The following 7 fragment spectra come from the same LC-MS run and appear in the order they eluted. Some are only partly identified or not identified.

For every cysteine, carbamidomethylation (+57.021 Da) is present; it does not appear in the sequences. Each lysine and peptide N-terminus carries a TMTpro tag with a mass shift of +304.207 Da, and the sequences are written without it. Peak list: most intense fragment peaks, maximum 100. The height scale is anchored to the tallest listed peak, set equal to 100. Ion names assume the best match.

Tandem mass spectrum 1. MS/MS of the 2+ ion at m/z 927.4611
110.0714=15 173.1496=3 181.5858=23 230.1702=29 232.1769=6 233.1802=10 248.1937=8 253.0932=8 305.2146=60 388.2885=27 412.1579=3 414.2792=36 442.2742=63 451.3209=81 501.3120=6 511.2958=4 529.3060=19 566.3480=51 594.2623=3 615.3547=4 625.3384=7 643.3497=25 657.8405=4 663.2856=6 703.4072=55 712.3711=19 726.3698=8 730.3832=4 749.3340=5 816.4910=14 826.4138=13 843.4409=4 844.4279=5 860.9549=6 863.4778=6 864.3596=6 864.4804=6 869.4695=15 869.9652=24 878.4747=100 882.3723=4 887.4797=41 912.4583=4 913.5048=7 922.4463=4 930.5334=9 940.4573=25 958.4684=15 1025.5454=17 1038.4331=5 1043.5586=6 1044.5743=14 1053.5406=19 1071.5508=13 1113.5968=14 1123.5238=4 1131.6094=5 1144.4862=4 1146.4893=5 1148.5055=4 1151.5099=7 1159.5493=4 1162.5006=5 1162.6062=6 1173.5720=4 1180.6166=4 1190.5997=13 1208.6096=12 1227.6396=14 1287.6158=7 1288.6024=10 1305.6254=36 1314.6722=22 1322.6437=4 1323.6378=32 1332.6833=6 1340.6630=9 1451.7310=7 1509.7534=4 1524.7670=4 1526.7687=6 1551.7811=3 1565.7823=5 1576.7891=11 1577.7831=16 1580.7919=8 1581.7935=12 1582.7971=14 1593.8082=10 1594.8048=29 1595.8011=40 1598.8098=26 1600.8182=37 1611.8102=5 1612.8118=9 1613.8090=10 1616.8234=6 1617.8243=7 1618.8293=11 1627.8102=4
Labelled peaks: 878.47 = p-H3PO4++; 451.32 = y1; 442.27 = b1; 305.21 = whole tag; 703.41 = y3; 566.35 = y2; 414.28 = a1; 1305.63 = b9-H3PO4; 643.35 = b3; 940.46 = b6-H3PO4; 1314.67 = y9-H3PO4; 529.31 = b2; 712.37 = b4-H3PO4; 1053.54 = b7-H3PO4; 110.07 = imm. H; 1113.60 = y7-H3PO4; 1044.57 = y6; 816.49 = y4; 1227.64 = y8-H3PO4; 1190.60 = b8-H3PO4; 826.41 = b5-H3PO4; 930.53 = y5; 253.09 = int HD; 913.50 = y5-NH3; 1151.51 = b7; 625.34 = b3-H2O; 501.31 = a2; 1038.43 = b6; 615.35 = a3; 657.84 = y9-H3PO4++; 1123.52 = a7; 511.30 = b2-H2O
Best candidate: HSNS(ph)NNLHDK 0.99
Calculated monoisotopic mass: 1852.9078 Da; Organism: Plasmodium falciparum

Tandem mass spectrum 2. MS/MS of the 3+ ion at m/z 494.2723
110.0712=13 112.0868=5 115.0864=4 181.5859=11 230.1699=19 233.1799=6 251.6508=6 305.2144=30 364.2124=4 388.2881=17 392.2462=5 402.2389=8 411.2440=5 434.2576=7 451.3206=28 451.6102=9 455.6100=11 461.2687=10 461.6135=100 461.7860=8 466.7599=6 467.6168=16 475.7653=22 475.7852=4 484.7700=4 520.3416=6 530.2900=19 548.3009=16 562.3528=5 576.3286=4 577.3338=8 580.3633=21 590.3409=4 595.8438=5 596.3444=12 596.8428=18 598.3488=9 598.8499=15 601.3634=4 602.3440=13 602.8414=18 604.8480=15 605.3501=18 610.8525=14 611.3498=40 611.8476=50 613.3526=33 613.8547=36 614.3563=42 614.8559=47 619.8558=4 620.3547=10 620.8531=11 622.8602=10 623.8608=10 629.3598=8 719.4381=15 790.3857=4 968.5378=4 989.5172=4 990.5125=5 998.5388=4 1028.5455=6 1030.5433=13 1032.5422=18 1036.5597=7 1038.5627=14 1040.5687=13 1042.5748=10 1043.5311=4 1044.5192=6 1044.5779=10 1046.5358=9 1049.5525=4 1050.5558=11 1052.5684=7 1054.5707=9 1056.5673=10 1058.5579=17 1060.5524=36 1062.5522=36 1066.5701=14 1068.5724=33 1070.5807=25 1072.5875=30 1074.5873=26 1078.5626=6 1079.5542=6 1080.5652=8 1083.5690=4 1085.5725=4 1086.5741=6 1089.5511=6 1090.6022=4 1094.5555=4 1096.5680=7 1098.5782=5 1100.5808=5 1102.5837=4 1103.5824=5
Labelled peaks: 461.61 = p-H3PO4+++; 305.21 = whole tag; 451.32 = y1; 580.36 = y2; 548.30 = b3-H3PO4; 719.44 = y3-NH3; 461.27 = b2-H3PO4; 402.24 = b5-H3PO4++; 461.79 = y5++; 466.76 = b6-H3PO4++; 112.09 = imm. R-NH3; 392.25 = b1; 562.35 = y2-H2O
Best candidate: SS(ph)SVREK 0.95
Calculated monoisotopic mass: 1479.7944 Da; Organism: Plasmodium falciparum

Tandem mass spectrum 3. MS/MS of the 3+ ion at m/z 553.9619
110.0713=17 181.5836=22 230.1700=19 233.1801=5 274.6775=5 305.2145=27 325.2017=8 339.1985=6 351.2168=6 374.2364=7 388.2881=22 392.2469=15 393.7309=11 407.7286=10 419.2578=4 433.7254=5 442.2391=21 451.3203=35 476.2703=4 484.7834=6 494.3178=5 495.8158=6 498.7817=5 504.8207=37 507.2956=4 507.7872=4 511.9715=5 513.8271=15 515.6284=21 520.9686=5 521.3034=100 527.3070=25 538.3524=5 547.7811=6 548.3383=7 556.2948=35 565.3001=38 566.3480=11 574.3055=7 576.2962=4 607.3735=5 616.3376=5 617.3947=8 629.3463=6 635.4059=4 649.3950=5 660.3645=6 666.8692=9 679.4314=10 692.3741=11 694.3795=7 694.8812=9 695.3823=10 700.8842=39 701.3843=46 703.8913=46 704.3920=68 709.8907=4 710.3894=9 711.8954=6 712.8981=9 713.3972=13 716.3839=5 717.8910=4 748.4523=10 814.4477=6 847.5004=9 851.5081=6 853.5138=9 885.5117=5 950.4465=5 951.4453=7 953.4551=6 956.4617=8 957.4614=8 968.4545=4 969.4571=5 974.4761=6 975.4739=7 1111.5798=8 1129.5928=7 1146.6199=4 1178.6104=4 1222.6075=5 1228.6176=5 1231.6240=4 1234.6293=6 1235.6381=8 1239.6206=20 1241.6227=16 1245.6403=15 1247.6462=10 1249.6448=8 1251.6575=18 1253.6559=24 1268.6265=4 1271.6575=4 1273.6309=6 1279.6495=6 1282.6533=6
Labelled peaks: 521.30 = p-H3PO4+++; 451.32 = y1; 556.29 = b7-H3PO4++; 305.21 = whole tag; 442.24 = b5-H3PO4++; 110.07 = imm. H; 392.25 = b1; 566.35 = y2; 407.73 = b4++; 748.45 = y4-H3PO4; 679.43 = y3; 1111.58 = b7-H3PO4; 548.34 = y2-H2O; 660.36 = b3-NH3; 339.20 = b3++; 814.45 = b4; 274.68 = b2++; 649.40 = a3; 885.51 = y5-H3PO4; 498.78 = b6-H3PO4++; 1268.63 = y7
Best candidate: SREHS(ph)LDK 0.99
Calculated monoisotopic mass: 1658.8638 Da; Organism: Plasmodium falciparum

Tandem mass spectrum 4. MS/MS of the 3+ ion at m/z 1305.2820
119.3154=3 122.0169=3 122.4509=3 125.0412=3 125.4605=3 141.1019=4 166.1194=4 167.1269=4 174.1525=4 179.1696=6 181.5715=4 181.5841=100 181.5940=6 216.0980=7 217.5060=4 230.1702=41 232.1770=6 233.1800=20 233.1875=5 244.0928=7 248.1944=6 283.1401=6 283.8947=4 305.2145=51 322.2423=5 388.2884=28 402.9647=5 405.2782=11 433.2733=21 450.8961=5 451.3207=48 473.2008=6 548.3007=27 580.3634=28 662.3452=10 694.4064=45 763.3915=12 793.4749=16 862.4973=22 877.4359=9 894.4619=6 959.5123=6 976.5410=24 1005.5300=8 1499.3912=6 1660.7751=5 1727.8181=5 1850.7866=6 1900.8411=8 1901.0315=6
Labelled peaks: 305.21 = whole tag; 451.32 = y1; 694.41 = y3; 580.36 = y2; 548.30 = b2; 976.54 = y6-H3PO4; 862.50 = y5-H3PO4; 433.27 = b1; 793.47 = y4; 763.39 = b4; 405.28 = a1; 662.35 = b3; 877.44 = b5; 216.10 = int NT; 244.09 = int QD; 473.20 = int TNEQ
Best candidate: QDNTNKQDNTNEQDNTNEQNS(ph)VNEK 0.98
Calculated monoisotopic mass: 3912.8181 Da; Organism: Plasmodium falciparum

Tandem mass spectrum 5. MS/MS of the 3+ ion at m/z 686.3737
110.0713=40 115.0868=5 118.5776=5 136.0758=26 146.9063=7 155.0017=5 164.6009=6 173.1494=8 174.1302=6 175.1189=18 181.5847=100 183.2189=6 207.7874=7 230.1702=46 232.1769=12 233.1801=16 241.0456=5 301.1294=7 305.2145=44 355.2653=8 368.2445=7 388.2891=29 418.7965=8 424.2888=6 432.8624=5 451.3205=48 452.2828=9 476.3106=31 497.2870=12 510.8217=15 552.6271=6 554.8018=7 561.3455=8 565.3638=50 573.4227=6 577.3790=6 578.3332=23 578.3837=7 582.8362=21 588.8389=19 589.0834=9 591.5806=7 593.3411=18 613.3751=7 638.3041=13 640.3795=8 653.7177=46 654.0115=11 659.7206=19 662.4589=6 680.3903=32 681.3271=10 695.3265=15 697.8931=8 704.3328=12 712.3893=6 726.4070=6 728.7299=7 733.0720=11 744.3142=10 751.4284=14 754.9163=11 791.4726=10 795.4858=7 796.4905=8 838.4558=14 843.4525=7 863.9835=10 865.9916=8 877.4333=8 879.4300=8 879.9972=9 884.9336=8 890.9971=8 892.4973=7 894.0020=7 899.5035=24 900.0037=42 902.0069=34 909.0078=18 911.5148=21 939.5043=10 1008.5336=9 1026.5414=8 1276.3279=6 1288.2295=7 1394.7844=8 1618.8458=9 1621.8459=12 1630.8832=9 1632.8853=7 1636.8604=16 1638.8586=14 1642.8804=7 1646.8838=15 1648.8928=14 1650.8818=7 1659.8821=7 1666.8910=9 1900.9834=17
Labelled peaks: 565.36 = y2; 451.32 = y1; 653.72 = p-H3PO4+++; 305.21 = whole tag; 680.39 = y3; 476.31 = b3++; 510.82 = b4-H3PO4++; 751.43 = y4; 838.46 = y5; 754.92 = b9-H3PO4++; 939.50 = y6; 1008.53 = y7-H3PO4; 697.89 = b8-H3PO4++; 1394.78 = b8-H3PO4; 640.38 = b7-H3PO4++; 418.80 = b2++; 561.35 = b5-H3PO4++
Best candidate: KVDS(ph)TSADNK 0.99
Calculated monoisotopic mass: 2056.1023 Da; Organism: Plasmodium falciparum

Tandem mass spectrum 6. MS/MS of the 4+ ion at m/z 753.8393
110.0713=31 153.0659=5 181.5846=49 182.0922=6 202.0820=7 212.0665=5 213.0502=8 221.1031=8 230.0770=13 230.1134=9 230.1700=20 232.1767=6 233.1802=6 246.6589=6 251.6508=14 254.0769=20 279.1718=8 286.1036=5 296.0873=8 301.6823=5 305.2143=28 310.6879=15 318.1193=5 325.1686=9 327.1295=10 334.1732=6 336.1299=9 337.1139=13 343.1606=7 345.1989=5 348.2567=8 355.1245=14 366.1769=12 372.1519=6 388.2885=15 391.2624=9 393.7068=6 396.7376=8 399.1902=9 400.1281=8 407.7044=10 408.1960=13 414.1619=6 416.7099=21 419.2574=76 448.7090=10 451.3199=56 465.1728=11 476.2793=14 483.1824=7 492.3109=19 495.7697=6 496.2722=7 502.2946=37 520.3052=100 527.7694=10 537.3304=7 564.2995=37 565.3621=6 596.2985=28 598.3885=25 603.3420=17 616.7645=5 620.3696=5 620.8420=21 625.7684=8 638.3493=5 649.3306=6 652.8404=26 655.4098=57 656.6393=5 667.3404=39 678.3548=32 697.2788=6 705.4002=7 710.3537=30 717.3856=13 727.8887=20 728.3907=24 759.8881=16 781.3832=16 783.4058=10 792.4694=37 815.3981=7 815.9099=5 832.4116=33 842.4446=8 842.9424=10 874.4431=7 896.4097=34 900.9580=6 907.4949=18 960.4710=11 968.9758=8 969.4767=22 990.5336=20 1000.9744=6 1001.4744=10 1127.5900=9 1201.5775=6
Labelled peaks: 520.31 = b2; 419.26 = b1; 655.41 = y3; 451.32 = y1; 667.34 = b3; 502.29 = b2-H2O; 564.30 = y7-CH4SO++; 792.47 = y4; 896.41 = b5; 832.41 = b5-CH4SO; 678.35 = y9-CH4SO++; 110.07 = imm. H; 710.35 = y9++; 305.21 = whole tag; 596.30 = y7++; 652.84 = y8++; 598.39 = y2; 728.39 = y10-CH4SO++ iso1; 620.84 = y8-CH4SO++; 727.89 = y10-CH4SO++; 990.53 = y6-CH4SO; 492.31 = a2; 907.49 = y5; 603.34 = b3-CH4SO; 781.38 = b4; 759.89 = y10++; 230.08 = int ND; 717.39 = b4-CH4SO; 366.18 = int DIH; 842.94 = y12-CH4SO++ iso1; 527.77 = y6++; 230.11 = int TQ; 391.26 = a1; 1127.59 = y7-CH4SO; 400.13 = int HM(ox)D; 842.44 = y12-CH4SO++; 396.74 = y4++; 815.40 = y11-NH3++; 496.27 = y6-CH4SO++ iso1; 874.44 = y12++; 202.08 = int ND-CO; 343.16 = int QVD; 495.77 = y6-CH4SO++; 649.33 = b3-H2O
Best candidate: NTM(ox)NDSS(ph)DTQVDIHM(ox)DHGFK 0.45; or NTM(ox)NDS(ph)SDTQVDIHM(ox)DHGFK 0.45
Organism: Plasmodium falciparum

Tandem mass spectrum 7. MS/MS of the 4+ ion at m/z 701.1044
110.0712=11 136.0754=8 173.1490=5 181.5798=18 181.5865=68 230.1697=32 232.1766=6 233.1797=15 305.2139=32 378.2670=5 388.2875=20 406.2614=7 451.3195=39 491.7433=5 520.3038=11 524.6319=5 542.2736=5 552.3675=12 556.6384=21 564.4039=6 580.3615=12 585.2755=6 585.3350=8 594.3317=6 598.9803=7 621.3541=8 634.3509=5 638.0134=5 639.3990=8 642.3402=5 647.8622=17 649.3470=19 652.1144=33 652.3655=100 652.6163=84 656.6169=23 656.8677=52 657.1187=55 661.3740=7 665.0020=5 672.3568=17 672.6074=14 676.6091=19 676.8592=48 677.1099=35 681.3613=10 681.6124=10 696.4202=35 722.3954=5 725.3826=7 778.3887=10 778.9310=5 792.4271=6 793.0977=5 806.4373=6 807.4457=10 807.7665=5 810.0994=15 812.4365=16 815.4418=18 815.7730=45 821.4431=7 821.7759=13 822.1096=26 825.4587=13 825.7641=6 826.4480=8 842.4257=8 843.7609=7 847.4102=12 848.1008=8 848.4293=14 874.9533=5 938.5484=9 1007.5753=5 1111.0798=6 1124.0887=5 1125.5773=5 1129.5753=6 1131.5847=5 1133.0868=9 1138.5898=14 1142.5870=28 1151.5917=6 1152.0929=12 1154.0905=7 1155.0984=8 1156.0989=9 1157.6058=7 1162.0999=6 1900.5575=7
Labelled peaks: 676.86 = p-H3PO4++++ iso1; 451.32 = y1; 696.42 = y4; 677.11 = p-H3PO4++++ iso2; 305.21 = whole tag; 649.35 = b3; 676.61 = p-H3PO4++++; 825.46 = y5; 552.37 = y2; 847.41 = b5-H3PO4; 520.30 = b2; 807.45 = y5-H2O; 778.39 = b4; 938.55 = y6; 136.08 = imm. Y; 639.40 = y3; 621.35 = a3; 406.26 = b1; 1007.58 = y7-H3PO4; 378.27 = a1
Best candidate: TNEES(ph)YKRS(ph)IEGSTK 0.75; or TNEES(ph)Y(ph)KRSIEGSTK 0.10; or TNEESY(ph)KRS(ph)IEGSTK 0.10
Organism: Plasmodium falciparum

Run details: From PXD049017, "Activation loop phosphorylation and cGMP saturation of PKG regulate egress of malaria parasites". The sample comes from Plasmodium falciparum 3D7. The study examines how stimulation loop phosphorylation (T695) and cGMP binding regulate the Plasmodium falciparum cGMP-dependent protein kinase PKG during egress. Schizonts from a PKG-GFP control line and rapamycin-treated T695A and T695E mutant lines were synchronised with compound 2, released for 15 minutes, and profiled by TMTpro 18-plex phosphoproteomics. All conditions are mixed in each run. Conditions of this sample: strain: 3D7; material: schizonts; treatment: compound 2 for 2 h then washout for 15 min; extract: phosphopeptides (SMOAC TiO2 and Fe-NTA), high pH reversed-phase fraction; tmt mix: PKG-GFP control, pkg T695A and pkg T695E lines (rapamycin treated), 3 biological x 2 technical replicates; fraction: 4. Digestion enzyme: trypsin. Instrument and fragmentation method: Orbitrap Eclipse, HCD.